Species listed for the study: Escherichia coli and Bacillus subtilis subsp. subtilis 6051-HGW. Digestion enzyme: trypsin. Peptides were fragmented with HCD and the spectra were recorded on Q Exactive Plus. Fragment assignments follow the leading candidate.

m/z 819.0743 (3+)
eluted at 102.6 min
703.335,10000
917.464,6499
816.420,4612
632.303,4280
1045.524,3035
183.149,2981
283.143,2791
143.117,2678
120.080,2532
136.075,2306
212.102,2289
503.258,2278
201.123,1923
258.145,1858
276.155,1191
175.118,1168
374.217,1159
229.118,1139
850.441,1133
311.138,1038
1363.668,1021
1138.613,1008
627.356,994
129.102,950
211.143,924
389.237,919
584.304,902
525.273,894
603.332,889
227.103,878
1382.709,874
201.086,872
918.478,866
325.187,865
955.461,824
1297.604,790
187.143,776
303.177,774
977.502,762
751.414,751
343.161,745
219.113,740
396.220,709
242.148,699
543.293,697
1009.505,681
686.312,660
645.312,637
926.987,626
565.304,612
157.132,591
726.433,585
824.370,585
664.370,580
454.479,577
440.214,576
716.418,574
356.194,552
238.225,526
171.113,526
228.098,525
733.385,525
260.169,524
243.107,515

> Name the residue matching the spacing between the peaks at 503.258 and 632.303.
That is a gap of 129.045, so it matches glutamate (E) (residue mass 129.043).

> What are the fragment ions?
imm. F 120.080; imm. Y 136.075; internal LG-CO 143.117; internal LG 171.113; y1 175.118; internal AE 201.086; internal ID-CO 201.123; internal ID 229.118; internal QL 242.148; a2 283.143; y2 303.177; b2 311.138; internal GGID 343.161; internal QLGG 356.194; y3 374.217; y4 503.258; y5 632.303; y6-NH3 686.312; y6 703.335; y7 816.420; y8 917.464; b9 955.461; y9 1045.524; b13 1297.604

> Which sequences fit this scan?
YFSGTASQLGGIDLQTIAEEAQR
Confidence in the match: 99%

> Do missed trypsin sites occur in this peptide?
No, none.

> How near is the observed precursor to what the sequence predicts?
The calculated m/z comes out at 819.0748, for an error of -0.7 ppm.

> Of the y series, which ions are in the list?
y1, y2, y3, y4, y5, y6, y7, y8 and y9.

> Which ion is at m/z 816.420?
That's y7 at m/z 816.420, in other words the last 7 residues (IAEEAQR), charge 1+.